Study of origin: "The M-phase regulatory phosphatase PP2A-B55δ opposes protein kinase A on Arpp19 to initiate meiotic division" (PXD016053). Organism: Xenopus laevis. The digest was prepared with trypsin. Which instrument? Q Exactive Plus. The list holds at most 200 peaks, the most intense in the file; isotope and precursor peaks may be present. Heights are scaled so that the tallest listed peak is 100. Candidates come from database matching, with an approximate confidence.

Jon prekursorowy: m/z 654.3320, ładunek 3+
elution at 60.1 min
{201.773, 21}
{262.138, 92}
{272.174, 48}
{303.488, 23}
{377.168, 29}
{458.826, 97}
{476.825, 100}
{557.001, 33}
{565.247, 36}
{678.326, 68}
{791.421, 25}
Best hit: WLPQQNAANFLLSTN(deam)DK (confidence 90%)
PTMs: deamidation on N15 | Monoisotopic mass: 1959.9690 Da | Explained intensity: 52% | Bonds covered: 5 of 16 | Neutral mass: 1959.974 Da
Peak annotations:
  262.138 y2
  272.174 a2
  377.168 y3
  565.247 y5
  678.326 y6
  791.421 y7